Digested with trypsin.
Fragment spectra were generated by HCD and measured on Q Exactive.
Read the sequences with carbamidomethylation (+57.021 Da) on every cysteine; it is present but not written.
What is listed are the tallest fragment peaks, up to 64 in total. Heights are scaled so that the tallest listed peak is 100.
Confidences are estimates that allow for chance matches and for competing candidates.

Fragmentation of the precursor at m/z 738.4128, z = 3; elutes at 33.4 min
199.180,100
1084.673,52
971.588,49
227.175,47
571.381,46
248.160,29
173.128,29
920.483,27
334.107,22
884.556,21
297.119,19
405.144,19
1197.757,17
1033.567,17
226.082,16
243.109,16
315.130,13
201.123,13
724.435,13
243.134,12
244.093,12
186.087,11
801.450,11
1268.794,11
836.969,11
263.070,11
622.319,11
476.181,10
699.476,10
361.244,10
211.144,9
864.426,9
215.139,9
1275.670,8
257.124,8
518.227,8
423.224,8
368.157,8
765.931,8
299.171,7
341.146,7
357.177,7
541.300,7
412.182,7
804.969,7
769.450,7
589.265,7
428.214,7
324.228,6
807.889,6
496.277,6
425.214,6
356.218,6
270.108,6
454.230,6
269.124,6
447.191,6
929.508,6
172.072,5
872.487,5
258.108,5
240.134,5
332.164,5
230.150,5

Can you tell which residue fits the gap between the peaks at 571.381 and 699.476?
Between the peaks lies a gap of 128.095, matching lysine (K), for which the residue mass is 128.095.

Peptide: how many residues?
It contains 21 residues.

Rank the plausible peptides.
{"LLENAAADM(+15.99)AIISGQKPLITK": "almost certain"}

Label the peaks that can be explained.
173.128 = internal-IS-CO | 186.087 = internal-NA | 199.180 = a_2 | 201.123 = internal-IS | 211.144 = internal-PL | 215.139 = internal-IT | 226.082 = internal-EN-H2O | 227.175 = b_2 | 230.150 = y_2-H2O | 243.134 = internal-LE | 244.093 = internal-EN | 248.160 = y_2 | 257.124 = internal-NAA | 258.108 = internal-AAD | 263.070 = internal-DM(+15.99) | 297.119 = internal-ENA-H2O | 315.130 = internal-ENA | 324.228 = internal-PLI | 332.164 = internal-M(+15.99)AI | 334.107 = internal-ADM(+15.99) | 356.218 = b_3 | 357.177 = internal-LEN | 361.244 = y_3 | 405.144 = internal-AADM(+15.99) | 428.214 = internal-LENA | 447.191 = internal-DM(+15.99)AI | 541.300 = b_5 | 571.381 = y_5 | 699.476 = y_6 | 765.931 = y_14^2 | 769.450 = y_15-CH4SO^2 | 801.450 = y_15^2 | 804.969 = y_16-CH4SO^2 | 836.969 = y_16^2 | 872.487 = y_17^2 | 884.556 = y_8 | 929.508 = y_18^2 | 971.588 = y_9 | 1084.673 = y_10 | 1197.757 = y_11 | 1268.794 = y_12